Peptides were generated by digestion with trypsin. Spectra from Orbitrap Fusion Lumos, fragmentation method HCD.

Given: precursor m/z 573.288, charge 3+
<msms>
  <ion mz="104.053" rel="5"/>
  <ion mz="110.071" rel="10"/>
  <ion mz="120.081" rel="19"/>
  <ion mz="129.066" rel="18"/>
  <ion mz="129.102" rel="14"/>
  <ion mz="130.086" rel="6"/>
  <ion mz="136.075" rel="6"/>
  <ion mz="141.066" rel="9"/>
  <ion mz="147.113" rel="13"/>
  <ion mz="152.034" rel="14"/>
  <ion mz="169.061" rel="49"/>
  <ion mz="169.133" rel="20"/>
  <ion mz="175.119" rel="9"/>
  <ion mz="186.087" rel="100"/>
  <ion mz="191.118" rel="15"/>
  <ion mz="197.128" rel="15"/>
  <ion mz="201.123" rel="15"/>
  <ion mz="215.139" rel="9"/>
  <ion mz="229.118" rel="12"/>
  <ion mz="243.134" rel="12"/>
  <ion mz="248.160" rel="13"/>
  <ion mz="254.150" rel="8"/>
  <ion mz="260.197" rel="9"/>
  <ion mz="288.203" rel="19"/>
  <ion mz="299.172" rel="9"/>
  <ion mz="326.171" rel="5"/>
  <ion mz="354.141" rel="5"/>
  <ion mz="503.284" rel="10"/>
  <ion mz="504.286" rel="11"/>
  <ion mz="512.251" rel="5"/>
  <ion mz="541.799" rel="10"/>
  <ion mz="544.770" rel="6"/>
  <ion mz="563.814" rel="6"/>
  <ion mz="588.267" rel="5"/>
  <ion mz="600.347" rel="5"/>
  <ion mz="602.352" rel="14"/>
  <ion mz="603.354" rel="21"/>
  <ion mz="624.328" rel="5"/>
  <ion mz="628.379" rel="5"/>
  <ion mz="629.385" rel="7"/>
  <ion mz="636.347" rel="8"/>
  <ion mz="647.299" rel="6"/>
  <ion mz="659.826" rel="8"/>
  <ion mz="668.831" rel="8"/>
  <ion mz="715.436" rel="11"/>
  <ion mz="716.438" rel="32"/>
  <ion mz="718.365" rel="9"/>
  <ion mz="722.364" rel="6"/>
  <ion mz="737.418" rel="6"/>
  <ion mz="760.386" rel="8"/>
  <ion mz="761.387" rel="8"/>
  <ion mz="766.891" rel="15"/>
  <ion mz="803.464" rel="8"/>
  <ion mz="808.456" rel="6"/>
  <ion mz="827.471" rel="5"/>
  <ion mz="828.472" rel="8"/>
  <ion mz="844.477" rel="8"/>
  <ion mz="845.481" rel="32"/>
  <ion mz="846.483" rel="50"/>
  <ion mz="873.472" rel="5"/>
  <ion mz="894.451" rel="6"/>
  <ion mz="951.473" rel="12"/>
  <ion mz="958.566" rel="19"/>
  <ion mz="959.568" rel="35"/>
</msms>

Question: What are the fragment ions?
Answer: Imm-H at 110.071 | Imm-F at 120.081 | y1-18 at 129.102 | y1-17 at 130.086 | Imm-Y at 136.075 | y1 at 147.113 | b2-17 at 169.061 | b2 at 186.087 | y2 at 248.160 | AIN internal at 299.172 | PVE internal at 326.171 | PVEFD internal at 588.267 | y11-18(2+) at 659.826 | y11(2+) at 668.831 | y12(2+) at 718.365 | y6 at 737.418 | y13(2+) at 766.891 | y7 at 808.456

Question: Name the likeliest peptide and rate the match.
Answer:
#1 GQPVEFDHAINYVTK [99%]

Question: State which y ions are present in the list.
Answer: y1, y2, y6, y7, y11, y12 and y13.

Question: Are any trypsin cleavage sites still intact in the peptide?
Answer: Missed sites: 0.

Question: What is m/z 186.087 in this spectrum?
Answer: The ion b2 accounts for m/z 186.087: the first 2 residues (GQ), charge 1+.